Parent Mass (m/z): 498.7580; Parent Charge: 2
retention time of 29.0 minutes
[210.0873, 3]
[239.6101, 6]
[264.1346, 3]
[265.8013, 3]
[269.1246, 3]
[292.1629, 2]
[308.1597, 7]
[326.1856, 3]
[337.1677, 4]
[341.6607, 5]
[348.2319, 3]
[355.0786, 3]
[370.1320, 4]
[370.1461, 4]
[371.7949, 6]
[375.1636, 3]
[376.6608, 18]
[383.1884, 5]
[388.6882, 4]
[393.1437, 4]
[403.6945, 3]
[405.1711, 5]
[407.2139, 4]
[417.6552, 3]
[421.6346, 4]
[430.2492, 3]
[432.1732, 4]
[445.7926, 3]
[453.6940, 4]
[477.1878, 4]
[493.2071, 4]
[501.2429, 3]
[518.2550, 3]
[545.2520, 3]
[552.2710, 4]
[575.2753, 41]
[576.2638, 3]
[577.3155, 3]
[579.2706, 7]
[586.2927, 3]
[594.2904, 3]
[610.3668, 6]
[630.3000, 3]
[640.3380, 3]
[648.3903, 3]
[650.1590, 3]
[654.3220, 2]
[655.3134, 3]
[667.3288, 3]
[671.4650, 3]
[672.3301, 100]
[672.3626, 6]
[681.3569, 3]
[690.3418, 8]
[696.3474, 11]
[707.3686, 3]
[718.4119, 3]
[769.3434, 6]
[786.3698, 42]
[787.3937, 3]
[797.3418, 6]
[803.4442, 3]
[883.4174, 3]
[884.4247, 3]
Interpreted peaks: 405.1711 (y3+), 518.2550 (y4+), 575.2753 (y5+), 672.3301 (y6+), 786.3698 (y7+), 883.4174 (y8+), 707.3686 (b7+), 654.3220 (y6-H2O+), 769.3434 (y7-NH3+), 308.1597 (b3-NH3+), 690.3418 (b7-NH3+), 269.1246 (int(NPG)), 383.1884 (int(PGLD))
Plausible peptides: {"LPNPGLDDR": 0.99}
Modifications: none | Molecular formula: C42H69N13O15 | Theoretical neutral mass: 995.5036 Da | Precursor mass error: -2.2 ppm | Matched intensity: 52% | Backbone bonds with an ion: 7 of 8 | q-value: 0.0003 | Precursor neutral mass: 995.501 Da | Order not fixed by the main ion series: D8-R9

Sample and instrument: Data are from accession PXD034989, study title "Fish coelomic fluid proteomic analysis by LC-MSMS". Enzyme: trypsin. Spectra were acquired on timsTOF Pro.